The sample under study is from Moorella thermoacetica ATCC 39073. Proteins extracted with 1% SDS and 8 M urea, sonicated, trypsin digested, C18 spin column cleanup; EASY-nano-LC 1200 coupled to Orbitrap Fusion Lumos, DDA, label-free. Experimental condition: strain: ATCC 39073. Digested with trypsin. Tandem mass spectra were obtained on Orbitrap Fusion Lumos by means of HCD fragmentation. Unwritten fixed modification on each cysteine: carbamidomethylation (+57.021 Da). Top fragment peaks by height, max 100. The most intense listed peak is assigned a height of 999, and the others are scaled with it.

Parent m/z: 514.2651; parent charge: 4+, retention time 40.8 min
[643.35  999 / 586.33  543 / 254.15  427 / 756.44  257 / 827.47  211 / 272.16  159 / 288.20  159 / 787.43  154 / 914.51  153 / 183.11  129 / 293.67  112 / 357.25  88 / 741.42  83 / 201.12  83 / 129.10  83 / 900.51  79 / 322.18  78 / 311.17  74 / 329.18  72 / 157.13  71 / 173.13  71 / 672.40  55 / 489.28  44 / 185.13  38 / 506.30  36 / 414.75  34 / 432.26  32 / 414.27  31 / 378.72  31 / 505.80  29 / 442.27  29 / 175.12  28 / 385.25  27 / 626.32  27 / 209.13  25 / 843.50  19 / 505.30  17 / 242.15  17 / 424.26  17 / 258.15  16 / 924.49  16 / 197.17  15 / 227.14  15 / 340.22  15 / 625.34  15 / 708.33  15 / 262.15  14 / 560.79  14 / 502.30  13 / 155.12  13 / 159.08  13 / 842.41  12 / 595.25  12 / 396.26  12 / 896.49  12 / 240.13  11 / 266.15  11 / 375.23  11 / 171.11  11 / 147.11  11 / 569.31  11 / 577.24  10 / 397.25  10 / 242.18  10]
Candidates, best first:
  EDHVNILIHGHSPVMVEK, probability 90%
PTMs: none
Precursor mass error: -5.0 ppm
Explained intensity: 7%
Cleavages seen: 5 of 17
Measured neutral mass: 2053.031 Da
Peak identities: y_1-H2O 129.10, y_1 147.11, y_2-H2O 258.15, y_10++ 560.79, b_5-H2O 577.24, b_5 595.25, b_6 708.33, y_14++ 787.43, y_16-H2O++ 896.49
Likely interfering peptide: LSALGPGGLSR (2+), giving y_1 175.12, b_2 201.12, y_2 262.15, b_3 272.16, b_4 385.25, y_4 432.26, b_5 442.27, y_5 489.28, y_6 586.33, y_7 643.35, y_8 756.44, y_9 827.47, y_10 914.51